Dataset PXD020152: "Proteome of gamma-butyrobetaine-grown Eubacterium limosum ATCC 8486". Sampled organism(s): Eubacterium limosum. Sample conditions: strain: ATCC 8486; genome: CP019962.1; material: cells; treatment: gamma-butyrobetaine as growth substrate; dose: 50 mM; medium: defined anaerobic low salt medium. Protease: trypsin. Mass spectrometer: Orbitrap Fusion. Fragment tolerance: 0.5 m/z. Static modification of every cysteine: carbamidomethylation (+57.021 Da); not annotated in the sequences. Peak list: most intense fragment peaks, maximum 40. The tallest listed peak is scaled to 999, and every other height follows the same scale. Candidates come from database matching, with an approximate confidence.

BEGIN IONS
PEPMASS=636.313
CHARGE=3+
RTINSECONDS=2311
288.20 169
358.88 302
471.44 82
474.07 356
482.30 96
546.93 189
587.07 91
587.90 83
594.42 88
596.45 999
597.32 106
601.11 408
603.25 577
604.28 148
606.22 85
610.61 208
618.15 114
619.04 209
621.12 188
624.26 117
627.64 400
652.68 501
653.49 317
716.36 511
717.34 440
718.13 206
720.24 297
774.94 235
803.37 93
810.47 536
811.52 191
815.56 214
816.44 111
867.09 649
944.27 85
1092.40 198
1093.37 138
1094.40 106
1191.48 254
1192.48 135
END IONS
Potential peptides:
* ICAFDINEEVLEDALR (prob. 0.99)
Mods: only the fixed ones; Matched intensity: 62%; Observed mass: 1905.917 Da
Ions assigned:
- y2 +LR, 288.20
- y4 +DA, 474.07
- y5 +E, 603.25
- y6 +L, 716.36
- y6(2+), 358.88
- y10(2+), 594.42
- b6, 720.24
- b8(2+) +NE, 482.30
- b9 +E, 1092.40
- b9(2+), 546.93
- b10 +V, 1191.48
- b10(2+), 596.45
- b11(2+) +L, 652.68
- b13(2+) +ED, 774.94
- b14(2+) +A, 810.47
- b15(2+) +L, 867.09
- y5 isotope, 604.28
- b9 isotope, 1093.37
- b10 isotope, 1192.48